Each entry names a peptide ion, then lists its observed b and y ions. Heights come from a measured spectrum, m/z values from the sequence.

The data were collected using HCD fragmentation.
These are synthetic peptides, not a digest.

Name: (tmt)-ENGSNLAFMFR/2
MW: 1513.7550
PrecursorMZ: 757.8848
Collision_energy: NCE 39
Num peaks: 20
175.119 87 y1
322.187 18 y2
359.213 51 b1
449.734 2 y7²⁺
453.228 14 y3
473.256 20 b2
530.277 13 b3
600.296 14 y4
617.309 14 b4
671.333 17 y5
731.352 100 b5
784.417 9 y6
844.436 43 b6
898.460 12 y7
915.473 72 b7
985.492 6 y8
1042.514 16 y9
1062.542 35 b8
1156.557 34 y10
1193.582 11 b9

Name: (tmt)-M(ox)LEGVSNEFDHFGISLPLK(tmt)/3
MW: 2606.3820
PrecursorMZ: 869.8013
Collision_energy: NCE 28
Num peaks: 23
376.276 17 y1
377.206 4 b1
489.360 4 y2
586.413 100 y3
619.332 5 b3
620.884 20 y9²⁺
699.497 24 y4
751.932 7 y11²⁺
752.851 38 b11²⁺
775.422 6 b5
786.529 52 y5
816.453 2 y12²⁺
826.385 27 b12²⁺
854.896 29 b13²⁺
899.613 10 y6
911.438 37 b14²⁺
954.954 17 b15²⁺
956.634 40 y7
995.036 4 y16²⁺
1011.496 13 b16²⁺
1103.703 17 y8
1252.608 6 b9
1367.635 13 b10

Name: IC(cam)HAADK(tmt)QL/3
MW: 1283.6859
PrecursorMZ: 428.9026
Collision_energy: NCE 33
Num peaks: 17
132.102 54 y1
241.613 7 b4²⁺
274.122 15 b2
277.131 7 b5²⁺
334.645 36 b6²⁺
411.181 73 b3
482.218 40 b4
506.293 7 y7²⁺
513.274 100 b7²⁺
553.255 14 b5
577.303 25 b8²⁺
586.308 12 y8²⁺
617.418 15 y3
668.282 19 b6
732.445 9 y4
803.482 12 y5
874.520 15 y6

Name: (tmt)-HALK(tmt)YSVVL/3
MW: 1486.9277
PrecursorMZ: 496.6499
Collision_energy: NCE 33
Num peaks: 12
132.102 13 y1
219.637 2 b2²⁺
231.170 19 y2
276.179 4 b3²⁺
367.229 9 b1
438.266 10 b2
454.808 29 b4²⁺
536.339 15 b5²⁺
551.350 2 b3
579.855 97 b6²⁺
629.390 100 b7²⁺
678.924 20 b8²⁺

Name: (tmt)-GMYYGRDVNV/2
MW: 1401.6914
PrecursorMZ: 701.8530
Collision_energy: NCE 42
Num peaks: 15
118.086 7 y1
232.129 13 y2
287.192 41 b1
418.232 55 b2
479.244 16 b6²⁺
536.758 60 b7²⁺
581.295 100 b3
586.292 8 b8²⁺
602.326 4 y5
643.313 8 b9²⁺
659.347 8 y6
744.359 47 b4
801.380 32 b5
822.410 10 y7
985.474 7 y8

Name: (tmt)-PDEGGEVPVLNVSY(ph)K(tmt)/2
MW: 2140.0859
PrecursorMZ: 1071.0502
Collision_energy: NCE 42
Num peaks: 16
376.276 48 y1
442.250 64 b2
571.292 21 b3
619.305 13 y2
628.314 9 b4
685.335 21 b5
706.337 28 y3
805.406 12 y4
814.378 100 b6
913.446 57 b7
919.449 8 y5
1010.499 10 b8
1032.533 9 y6
1109.568 12 b9
1228.654 13 y8
1336.695 9 b11

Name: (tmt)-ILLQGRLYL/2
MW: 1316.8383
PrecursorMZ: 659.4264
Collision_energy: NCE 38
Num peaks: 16
132.102 32 y1
295.165 36 y2
343.254 100 b1
408.249 3 y3
455.805 98 b6²⁺
456.338 65 b2
512.347 20 b7²⁺
564.350 5 y4
569.422 66 b3
593.879 32 b8²⁺
621.372 17 y5
697.481 37 b4
749.430 26 y6
754.502 12 b5
862.515 45 y7
975.599 78 y8

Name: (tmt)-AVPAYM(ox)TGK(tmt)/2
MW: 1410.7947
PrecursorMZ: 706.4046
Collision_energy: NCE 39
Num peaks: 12
301.207 100 b1
376.276 8 y1
400.276 88 b2
433.297 25 y2
497.328 2 b3
506.770 3 y7²⁺
534.345 16 y3
568.366 8 b4
681.380 2 y4
731.429 5 b5
844.444 1 y5
1012.534 7 y7

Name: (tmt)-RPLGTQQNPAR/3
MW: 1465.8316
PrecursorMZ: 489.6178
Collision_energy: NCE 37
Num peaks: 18
175.119 82 y1
193.639 10 b1²⁺
246.156 4 y2
343.209 34 y3
377.742 10 b5²⁺
386.271 11 b1
441.772 20 b6²⁺
457.252 28 y4
505.801 56 b7²⁺
541.291 5 y10²⁺
562.822 100 b8²⁺
585.310 31 y5
611.349 6 b9²⁺
646.867 24 b10²⁺
713.369 12 y6
871.438 11 y8
1081.575 10 y10
1124.637 10 b8

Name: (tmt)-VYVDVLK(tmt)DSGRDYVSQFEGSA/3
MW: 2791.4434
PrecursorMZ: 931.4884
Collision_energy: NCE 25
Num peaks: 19
177.087 3 y2
329.239 19 b1
363.151 8 y4
510.219 11 y5
638.407 8 b7²⁺
695.921 100 b8²⁺
706.397 40 b4
725.310 10 y7
845.998 8 b11²⁺
903.512 71 b12²⁺
985.043 8 b13²⁺
987.442 19 y9
1034.578 23 b14²⁺
1044.034 45 y17²⁺
1078.094 6 b15²⁺
1142.123 13 b16²⁺
1215.657 6 b17²⁺
1232.613 13 y20²⁺
1402.623 16 y13

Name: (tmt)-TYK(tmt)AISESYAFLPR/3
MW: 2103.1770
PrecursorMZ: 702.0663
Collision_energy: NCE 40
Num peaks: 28
175.119 95 y1
272.172 74 y2
331.218 59 b1
385.256 19 y3
426.273 59 b3²⁺
461.792 81 b4²⁺
494.281 21 b2
518.334 63 b5²⁺
561.850 30 b6²⁺
603.361 32 y5
626.371 100 b7²⁺
751.419 92 b9²⁺
766.425 32 y6
786.937 89 b10²⁺
805.959 11 y12²⁺
851.539 12 b3
853.457 64 y7
860.472 14 b11²⁺
887.490 30 y13²⁺
922.576 8 b4
965.540 27 b13²⁺
982.499 22 y8
1035.660 7 b5
1069.531 85 y9
1182.615 47 y10
1253.652 63 y11
1338.767 7 b8
1719.936 8 b11

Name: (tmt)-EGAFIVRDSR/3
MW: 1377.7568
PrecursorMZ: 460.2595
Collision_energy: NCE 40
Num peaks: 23
175.119 37 y1
262.151 100 y2
267.143 2 y4²⁺
316.677 3 y5²⁺
359.213 10 b1
373.219 2 y6²⁺
377.178 20 y3
416.234 31 b2
446.754 2 y7²⁺
482.272 2 y8²⁺
487.271 95 b3
501.800 5 b7²⁺
510.783 18 y9²⁺
533.279 2 y4
559.314 9 b8²⁺
602.830 3 b9²⁺
632.347 4 y5
634.340 73 b4
745.432 2 y6
747.424 15 b5
892.500 2 y7
963.537 4 y8
1020.559 3 y9